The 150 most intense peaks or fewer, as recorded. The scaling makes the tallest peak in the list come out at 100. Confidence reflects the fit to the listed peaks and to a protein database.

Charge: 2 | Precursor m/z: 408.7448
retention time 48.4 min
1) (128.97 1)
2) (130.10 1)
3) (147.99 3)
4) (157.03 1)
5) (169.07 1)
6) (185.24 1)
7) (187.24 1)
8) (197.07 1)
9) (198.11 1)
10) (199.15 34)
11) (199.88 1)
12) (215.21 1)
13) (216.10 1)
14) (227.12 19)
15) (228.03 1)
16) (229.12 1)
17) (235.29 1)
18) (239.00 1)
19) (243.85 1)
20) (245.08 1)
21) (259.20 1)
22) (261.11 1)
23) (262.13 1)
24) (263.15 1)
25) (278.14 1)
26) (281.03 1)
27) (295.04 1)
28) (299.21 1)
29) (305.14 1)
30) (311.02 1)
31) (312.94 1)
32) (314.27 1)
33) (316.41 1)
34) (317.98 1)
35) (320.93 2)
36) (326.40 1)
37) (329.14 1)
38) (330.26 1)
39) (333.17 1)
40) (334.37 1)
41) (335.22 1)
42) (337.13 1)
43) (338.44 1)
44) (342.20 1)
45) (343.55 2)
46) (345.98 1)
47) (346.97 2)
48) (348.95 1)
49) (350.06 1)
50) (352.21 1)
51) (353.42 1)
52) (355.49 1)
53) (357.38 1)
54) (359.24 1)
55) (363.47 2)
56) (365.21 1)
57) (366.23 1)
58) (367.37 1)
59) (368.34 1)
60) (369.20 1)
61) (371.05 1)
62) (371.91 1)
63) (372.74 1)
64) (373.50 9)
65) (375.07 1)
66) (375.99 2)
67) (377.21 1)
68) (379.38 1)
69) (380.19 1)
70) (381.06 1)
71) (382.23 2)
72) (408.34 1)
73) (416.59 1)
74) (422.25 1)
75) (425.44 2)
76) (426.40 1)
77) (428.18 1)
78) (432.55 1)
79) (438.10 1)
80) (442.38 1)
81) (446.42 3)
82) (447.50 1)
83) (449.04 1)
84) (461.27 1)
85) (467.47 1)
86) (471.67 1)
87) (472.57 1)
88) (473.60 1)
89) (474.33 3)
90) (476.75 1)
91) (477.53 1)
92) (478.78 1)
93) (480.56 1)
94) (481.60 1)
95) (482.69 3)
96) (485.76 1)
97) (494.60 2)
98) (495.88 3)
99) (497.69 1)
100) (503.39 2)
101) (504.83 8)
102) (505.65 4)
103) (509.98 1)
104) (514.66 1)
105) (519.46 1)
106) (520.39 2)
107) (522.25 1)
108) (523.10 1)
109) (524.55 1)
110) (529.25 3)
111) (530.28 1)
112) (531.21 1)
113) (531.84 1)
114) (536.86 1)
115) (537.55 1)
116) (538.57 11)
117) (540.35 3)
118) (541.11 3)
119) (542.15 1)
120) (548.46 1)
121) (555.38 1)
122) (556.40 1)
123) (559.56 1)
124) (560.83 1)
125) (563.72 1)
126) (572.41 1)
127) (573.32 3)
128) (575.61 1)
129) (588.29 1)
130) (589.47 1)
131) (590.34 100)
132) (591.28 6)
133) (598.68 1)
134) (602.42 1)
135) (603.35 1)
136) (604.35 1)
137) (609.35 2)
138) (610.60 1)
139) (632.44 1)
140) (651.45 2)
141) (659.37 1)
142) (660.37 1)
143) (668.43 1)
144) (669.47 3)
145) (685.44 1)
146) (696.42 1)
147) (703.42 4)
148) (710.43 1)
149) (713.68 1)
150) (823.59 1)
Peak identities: y1 at 147.99; y5 at 590.34; y6 at 703.42; b2 at 227.12; b6 at 669.47; y5-NH3 at 573.32; b5-NH3 at 538.57; a2 at 199.15; y5 isotope at 591.28
Interpretation: LISKINE (high, 99%)
PTMs: none; Formula: C36H65N9O12; Monoisotopic mass: 815.4753 Da; Precursor error: -0.3 ppm; Intensity explained: 53%; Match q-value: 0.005; From protein: Mitochondrial import inner membrane translocase subunit tim13 (tim13, Q10481)

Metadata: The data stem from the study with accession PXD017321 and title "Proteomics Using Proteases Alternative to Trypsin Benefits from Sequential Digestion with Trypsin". The material is from Schizosaccharomyces pombe OY26. Sample details: strain: oy26; material: whole cell lysate; extract: in-gel digest with GluC. Protease: Glu-C. Instrument and fragmentation method: LTQ Orbitrap Elite, CID. Expect fragment mass errors of up to 0.5 m/z.